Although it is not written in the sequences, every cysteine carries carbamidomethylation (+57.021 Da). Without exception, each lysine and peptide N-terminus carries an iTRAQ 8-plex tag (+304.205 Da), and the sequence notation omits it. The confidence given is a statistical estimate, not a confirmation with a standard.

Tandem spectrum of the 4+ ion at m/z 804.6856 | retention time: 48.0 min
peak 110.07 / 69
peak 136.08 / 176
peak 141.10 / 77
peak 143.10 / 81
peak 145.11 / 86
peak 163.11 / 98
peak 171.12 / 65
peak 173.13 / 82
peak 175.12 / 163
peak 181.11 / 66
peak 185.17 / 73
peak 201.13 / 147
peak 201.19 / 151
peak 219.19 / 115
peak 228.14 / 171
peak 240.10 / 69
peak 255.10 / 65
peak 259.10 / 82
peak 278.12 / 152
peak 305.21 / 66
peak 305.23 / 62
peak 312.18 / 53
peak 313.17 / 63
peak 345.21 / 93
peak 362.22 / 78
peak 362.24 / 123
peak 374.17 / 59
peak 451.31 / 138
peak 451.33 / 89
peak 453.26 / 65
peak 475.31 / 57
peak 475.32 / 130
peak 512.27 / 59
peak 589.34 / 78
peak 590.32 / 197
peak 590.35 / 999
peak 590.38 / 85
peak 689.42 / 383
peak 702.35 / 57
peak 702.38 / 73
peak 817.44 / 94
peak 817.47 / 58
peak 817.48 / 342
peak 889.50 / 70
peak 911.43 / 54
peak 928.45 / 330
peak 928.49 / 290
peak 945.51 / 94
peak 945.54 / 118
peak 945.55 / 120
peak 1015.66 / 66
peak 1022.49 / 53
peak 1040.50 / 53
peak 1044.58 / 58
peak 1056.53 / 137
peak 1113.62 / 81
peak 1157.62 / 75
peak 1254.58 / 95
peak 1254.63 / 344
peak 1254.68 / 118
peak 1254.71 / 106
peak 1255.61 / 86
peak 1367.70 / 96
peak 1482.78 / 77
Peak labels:
y1	175.12
y2	312.18
y5	702.38
y7	928.45
y8	1056.53
y10	1254.63
y11	1367.70
b1	362.24
b2	475.32
b3	590.35
b4	689.42
b5	817.47
b6	945.54
b7	1044.58
y7-NH3	911.43
b6-NH3	928.49
b8-H2O	1113.62
internal-SL-CO	173.13
internal-SL	201.13
internal-VQ	228.14
H immonium	110.07
Y immonium	136.08
whole tag	305.21
Proposed peptides: {"GIDVQQVSLVINYDLPTQPENYLHR": "very high, 99%"}
Calculated mass: 3214.6929 Da
Intensity explained: 52%
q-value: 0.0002
Neutral mass: 3214.713 Da

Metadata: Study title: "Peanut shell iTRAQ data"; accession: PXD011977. The sample is from Arachis hypogaea. Peptides were produced with trypsin as the protease. MS instrument: TripleTOF 5600.